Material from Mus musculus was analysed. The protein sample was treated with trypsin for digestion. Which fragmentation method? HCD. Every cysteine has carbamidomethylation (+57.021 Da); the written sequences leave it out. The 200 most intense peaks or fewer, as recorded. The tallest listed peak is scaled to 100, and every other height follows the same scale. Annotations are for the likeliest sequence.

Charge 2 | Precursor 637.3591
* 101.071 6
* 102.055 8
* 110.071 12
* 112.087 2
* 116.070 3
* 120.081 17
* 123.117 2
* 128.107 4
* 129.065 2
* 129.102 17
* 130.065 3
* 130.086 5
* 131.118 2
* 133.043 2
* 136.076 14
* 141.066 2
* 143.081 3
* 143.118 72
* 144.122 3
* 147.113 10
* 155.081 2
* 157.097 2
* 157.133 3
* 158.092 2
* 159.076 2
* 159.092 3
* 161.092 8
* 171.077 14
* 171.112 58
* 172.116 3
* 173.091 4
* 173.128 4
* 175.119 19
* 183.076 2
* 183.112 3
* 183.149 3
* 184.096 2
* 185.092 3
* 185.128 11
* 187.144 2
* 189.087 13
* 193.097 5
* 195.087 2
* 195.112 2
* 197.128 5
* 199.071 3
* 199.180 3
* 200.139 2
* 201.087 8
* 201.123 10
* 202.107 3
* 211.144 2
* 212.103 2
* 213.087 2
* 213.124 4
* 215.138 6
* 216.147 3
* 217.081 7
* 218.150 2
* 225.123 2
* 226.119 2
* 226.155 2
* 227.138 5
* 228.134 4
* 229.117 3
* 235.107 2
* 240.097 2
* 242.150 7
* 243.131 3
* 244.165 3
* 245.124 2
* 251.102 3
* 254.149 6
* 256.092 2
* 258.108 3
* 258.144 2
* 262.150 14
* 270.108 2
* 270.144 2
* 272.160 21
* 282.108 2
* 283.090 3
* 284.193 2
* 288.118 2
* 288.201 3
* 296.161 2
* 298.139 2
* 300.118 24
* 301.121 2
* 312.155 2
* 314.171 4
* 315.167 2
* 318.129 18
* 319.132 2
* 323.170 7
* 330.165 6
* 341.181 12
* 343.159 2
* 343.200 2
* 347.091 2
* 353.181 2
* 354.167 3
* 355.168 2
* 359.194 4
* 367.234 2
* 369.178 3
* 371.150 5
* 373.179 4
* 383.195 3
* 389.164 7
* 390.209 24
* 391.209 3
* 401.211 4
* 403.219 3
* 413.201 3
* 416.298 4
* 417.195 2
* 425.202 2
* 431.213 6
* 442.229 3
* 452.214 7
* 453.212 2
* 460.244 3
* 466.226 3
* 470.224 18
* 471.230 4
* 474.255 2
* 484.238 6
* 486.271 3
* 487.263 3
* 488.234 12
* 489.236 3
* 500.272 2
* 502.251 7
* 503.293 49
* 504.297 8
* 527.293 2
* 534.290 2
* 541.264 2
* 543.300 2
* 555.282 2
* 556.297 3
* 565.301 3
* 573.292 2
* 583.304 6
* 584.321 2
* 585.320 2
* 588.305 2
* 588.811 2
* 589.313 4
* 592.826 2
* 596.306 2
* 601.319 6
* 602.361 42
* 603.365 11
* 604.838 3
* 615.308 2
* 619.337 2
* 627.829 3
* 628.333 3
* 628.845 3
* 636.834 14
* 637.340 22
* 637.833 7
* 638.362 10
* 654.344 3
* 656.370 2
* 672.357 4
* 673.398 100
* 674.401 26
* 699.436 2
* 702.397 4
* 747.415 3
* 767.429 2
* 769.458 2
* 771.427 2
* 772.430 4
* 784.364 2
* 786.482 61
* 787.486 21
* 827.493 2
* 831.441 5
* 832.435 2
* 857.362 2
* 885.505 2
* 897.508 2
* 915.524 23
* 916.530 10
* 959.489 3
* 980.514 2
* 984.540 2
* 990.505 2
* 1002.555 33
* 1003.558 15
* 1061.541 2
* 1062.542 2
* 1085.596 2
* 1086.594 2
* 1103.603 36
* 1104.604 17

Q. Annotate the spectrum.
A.
175.119	y_1
262.150	y_2
390.209	y_3
503.293	y_4
602.361	y_5
673.398	y_6
786.482	y_7
915.524	y_8
1002.555	y_9
1103.603	y_10
171.112	b_2
272.160	b_3
359.194	b_4
488.234	b_5
601.319	b_6
672.357	b_7
771.427	b_8
158.092	y_1-NH3
245.124	y_2-NH3
373.179	y_3-NH3
486.271	y_4-NH3
656.370	y_6-NH3
769.458	y_7-NH3
897.508	y_8-H2O
984.540	y_9-H2O
1085.596	y_10-H2O
543.300	y_10-H2O++
254.149	b_3-H2O
341.181	b_4-H2O
470.224	b_5-H2O
583.304	b_6-H2O
654.344	b_7-H2O
143.118	a_2
244.165	a_3
628.845	p-NH3++
157.133	internal-IA-CO
161.092	internal-TS-CO
171.077	internal-TS-H2O
173.128	internal-VT-CO
183.112	internal-VT-H2O
185.128	internal-IA
189.087	internal-TS
199.071	internal-SE-H2O
201.123	internal-VT
215.138	internal-EI-CO
217.081	internal-SE
225.123	internal-EI-H2O
242.150	internal-LQ
243.131	internal-EI
296.161	internal-EIA-H2O
300.118	internal-TSE-H2O
312.155	internal-SEI-H2O
314.171	internal-EIA
318.129	internal-TSE
330.165	internal-SEI
417.195	internal-VTSE
431.213	internal-TSEI
101.071	imm Q
102.055	imm E
112.087	imm R-NH3
144.122	a_2 iso1
172.116	b_2 iso1
301.121	internal-TSE-H2O iso1
319.132	internal-TSE iso1
391.209	y_3 iso1
471.230	b_5-H2O iso1
489.236	b_5 iso1
504.297	y_4 iso1
603.365	y_5 iso1
674.401	y_6 iso1
787.486	y_7 iso1
916.530	y_8 iso1
1003.558	y_9 iso1
1086.594	y_10-H2O iso1
1104.604	y_10 iso1

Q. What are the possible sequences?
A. AVTSEIAVLQSR (0.99)

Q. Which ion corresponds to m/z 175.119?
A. m/z 175.119: y_1, the last residue (R), charge 1+.